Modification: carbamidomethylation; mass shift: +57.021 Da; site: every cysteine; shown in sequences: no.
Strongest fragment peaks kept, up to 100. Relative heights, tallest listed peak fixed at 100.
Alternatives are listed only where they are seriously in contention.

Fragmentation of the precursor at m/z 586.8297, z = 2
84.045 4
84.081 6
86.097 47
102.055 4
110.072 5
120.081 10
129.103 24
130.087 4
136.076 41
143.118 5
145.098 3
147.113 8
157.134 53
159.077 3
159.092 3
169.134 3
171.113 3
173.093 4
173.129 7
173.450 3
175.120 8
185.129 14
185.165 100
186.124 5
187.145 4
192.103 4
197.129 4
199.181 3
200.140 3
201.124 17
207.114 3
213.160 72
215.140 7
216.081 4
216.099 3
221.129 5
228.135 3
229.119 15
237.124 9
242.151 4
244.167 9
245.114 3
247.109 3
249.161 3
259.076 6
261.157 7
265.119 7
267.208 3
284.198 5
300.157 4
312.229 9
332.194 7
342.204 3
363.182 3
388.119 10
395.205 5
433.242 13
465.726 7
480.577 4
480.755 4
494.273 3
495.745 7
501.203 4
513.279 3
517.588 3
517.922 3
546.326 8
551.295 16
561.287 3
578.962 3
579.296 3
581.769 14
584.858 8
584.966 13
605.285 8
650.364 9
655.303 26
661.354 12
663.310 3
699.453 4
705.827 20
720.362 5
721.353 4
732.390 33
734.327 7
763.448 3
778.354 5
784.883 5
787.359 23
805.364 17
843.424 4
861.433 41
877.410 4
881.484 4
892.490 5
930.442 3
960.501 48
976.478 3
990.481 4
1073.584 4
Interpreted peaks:
84.045,immonium E-H2O
84.081,immonium K-NH3
86.097,immonium L/I
102.055,immonium E
129.103,y1-H2O
130.087,y1-NH3
145.098,internal TA-CO
147.113,y1
173.093,internal TA
185.165,a2
187.145,internal IT-CO
197.129,internal IT-H2O
201.124,internal VE-CO
213.160,b2
215.140,internal IT
229.119,internal VE
261.157,y2
300.157,internal VEA
312.229,b3
332.194,y3
342.204,internal LVE
433.242,y4
480.755,y9(2+)
546.326,y5
661.354,y6
732.390,y7
843.424,y8-H2O
861.433,y8
960.501,y9
1073.584,y10
Proposed peptide: VLVEADITANK
Probability: 99%
Calculated monoisotopic mass: 1171.6449 Da
Matched intensity: 50%
Bond coverage: 10 of 10
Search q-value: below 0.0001
Order not fixed by the main ion series: none
Probable co-eluting peptide: AIYTFGDGKAEGNAGMR, charge 3, m/z 586.61; its peaks: y1 175.120, b2 185.129, y3 363.182, y6 605.285, y7 734.327, y8 805.364, y10 990.481

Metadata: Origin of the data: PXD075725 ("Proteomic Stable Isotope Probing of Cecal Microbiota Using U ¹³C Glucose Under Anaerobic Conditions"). Sample conditions: organism: mouse cecal microbiota; treatment: 100% U-13C glucose labelling; medium: deoxygenated M9 medium with 0.3 g/L sodium thioglycolate; setting: anaerobic incubation. The protease used was trypsin. Mass spectrometer: Orbitrap Fusion Lumos. Fragmentation method: HCD.